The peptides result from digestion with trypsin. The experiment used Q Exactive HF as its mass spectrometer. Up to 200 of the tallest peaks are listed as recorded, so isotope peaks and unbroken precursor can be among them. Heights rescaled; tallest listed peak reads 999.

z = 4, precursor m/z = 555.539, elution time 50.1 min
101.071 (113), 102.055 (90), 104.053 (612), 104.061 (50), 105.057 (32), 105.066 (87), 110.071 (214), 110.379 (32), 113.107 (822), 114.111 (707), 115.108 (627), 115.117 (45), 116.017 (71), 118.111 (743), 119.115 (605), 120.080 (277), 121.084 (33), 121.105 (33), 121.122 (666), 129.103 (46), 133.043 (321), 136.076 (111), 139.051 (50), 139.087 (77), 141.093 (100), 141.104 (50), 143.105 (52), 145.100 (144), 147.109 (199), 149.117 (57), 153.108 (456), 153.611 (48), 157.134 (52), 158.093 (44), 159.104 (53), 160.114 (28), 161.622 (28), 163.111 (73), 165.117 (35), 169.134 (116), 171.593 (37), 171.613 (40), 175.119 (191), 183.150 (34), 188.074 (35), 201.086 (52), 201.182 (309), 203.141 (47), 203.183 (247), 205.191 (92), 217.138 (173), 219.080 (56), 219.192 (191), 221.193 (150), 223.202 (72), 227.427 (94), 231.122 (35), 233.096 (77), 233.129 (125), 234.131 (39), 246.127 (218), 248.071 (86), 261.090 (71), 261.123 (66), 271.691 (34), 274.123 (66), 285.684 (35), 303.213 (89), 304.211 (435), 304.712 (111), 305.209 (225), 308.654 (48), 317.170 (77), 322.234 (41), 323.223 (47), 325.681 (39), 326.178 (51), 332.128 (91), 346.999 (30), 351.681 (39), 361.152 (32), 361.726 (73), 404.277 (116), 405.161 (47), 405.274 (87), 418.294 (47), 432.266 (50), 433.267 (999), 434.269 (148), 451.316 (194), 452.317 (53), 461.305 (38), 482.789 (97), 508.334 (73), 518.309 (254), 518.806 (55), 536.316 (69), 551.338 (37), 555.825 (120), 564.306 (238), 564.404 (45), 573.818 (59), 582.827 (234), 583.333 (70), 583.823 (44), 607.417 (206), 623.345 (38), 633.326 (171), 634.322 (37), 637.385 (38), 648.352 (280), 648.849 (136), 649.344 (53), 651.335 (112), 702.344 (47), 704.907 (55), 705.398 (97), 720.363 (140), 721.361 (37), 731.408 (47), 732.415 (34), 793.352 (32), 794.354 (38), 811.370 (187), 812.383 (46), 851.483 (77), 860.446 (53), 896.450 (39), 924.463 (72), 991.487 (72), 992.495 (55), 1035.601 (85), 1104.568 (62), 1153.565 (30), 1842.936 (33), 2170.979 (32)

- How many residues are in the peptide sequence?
  Its length is 13 residues.

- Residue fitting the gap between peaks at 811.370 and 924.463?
  It works out to 113.093, which fits leucine or isoleucine (L/I) (residue mass 113.084).

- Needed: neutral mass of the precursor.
  Applying (m/z − 1.00728) × 4 yields 2218.127 Da.

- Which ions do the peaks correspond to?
  y1 175.119
y2 607.417
y2^2 304.211
y2^3 203.141
y3^2 361.726
y4 851.483
y5^2 482.789
y6 1035.601
y6^2 518.309
y7^2 582.827
y8^2 648.352
b1 433.267
b2 564.306
b3 651.335
b4 811.370
b5 924.463
y1-NH3 158.093
y7-H2O^2 573.818
b3-H2O 633.326
b4-H2O 793.352
b4-NH3 794.354
a1 405.274
a2 536.316
a3 623.345
internal-EA 201.086
internal-MS 219.080
internal-ME-CO 233.096
internal-C(cam)L-CO 246.127
internal-SC(cam) 248.071
internal-ME 261.090
internal-C(cam)L 274.123
internal-MEA 332.128
internal-SC(cam)L 361.152
internal-C(cam)LM 405.161
immonium Q 101.071
immonium E 102.055
immonium M 104.053
immonium C(cam) 133.043
intact tag 305.209
reporter ion 113.107
reporter ion 114.111
reporter ion 115.108
reporter ion 115.117
reporter ion 118.111
reporter ion 119.115
reporter ion 121.105
reporter ion 121.122
immonium M 13C 105.057
y2^2 13C 304.712
b1 13C 434.269
y6^2 13C 518.806
y7^2 13C 583.333
y8^2 13C 648.849

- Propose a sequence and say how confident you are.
  (itraq8)-QMSC(cam)LMEALEDK(itraq8)R [near certain, 99%]